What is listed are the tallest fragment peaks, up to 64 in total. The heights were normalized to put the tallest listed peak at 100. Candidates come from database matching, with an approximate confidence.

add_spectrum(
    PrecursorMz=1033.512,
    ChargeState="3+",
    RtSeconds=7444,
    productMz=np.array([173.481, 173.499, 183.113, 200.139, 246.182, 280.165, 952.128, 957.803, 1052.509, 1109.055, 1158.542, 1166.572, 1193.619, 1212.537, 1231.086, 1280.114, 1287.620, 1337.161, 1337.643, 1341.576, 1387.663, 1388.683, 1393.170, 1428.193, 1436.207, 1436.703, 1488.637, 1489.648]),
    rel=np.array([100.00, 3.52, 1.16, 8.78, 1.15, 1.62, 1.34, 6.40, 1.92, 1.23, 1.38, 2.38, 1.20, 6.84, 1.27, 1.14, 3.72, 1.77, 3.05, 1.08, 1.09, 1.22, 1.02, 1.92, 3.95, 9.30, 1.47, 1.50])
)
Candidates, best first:
1. NIPTVNENLENYYLEVNELEK[+58.0055]FEVK 0.35
Neutral mass: 3097.514 Da
Assignments: {"200.139": "a2", "246.182": "y2", "957.803": "y23^3+", "1052.509": "y16^2+", "1109.055": "y17^2+", "1193.619": "y9", "1280.114": "b21-H2O^2+", "1287.620": "y20^2+", "1337.161": "y21^2+", "1387.663": "y22^2+", "1436.207": "y23^2+", "1436.703": "y23^2+ iso1"}

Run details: Sample: Sus scrofa. Sample conditions: material: vocal fold; treatment: native (not decellularized). Digestion was done with trypsin. MS used: Orbitrap Fusion.